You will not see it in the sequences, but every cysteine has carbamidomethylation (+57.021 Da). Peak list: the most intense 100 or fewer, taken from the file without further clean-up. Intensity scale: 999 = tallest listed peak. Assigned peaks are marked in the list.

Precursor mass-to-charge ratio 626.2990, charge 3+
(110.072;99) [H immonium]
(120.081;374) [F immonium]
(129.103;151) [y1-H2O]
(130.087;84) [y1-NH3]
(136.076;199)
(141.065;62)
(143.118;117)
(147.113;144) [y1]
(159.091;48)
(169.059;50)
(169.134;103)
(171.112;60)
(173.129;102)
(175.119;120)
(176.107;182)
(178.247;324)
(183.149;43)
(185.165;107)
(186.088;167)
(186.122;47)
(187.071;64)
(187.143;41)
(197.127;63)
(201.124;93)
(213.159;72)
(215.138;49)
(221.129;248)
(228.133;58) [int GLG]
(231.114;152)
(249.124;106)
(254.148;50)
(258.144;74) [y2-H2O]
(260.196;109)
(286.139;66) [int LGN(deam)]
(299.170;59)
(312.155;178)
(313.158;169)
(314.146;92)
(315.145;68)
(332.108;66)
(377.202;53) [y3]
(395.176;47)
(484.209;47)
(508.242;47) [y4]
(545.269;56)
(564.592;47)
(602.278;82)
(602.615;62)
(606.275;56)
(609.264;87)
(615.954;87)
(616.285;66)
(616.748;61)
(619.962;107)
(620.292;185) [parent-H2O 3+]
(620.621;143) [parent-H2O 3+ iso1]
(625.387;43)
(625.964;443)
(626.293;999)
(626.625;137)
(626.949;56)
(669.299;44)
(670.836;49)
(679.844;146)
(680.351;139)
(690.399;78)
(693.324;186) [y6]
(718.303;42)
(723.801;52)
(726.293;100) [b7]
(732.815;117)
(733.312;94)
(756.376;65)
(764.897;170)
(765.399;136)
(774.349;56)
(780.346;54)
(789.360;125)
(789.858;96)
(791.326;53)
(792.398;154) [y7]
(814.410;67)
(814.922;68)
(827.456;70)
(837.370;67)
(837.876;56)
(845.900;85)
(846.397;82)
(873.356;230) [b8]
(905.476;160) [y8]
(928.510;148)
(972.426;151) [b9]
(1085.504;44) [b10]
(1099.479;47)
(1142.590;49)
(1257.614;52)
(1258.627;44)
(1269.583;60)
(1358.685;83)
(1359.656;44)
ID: MHGLGN(deam)DFVLVNAMTEK
Probability correct: 0.80

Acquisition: The sample comes from Moorella thermoacetica ATCC 39073. Proteins were proteolysed with trypsin. The measurements used Orbitrap Fusion Lumos as the mass spectrometer and HCD for fragmentation.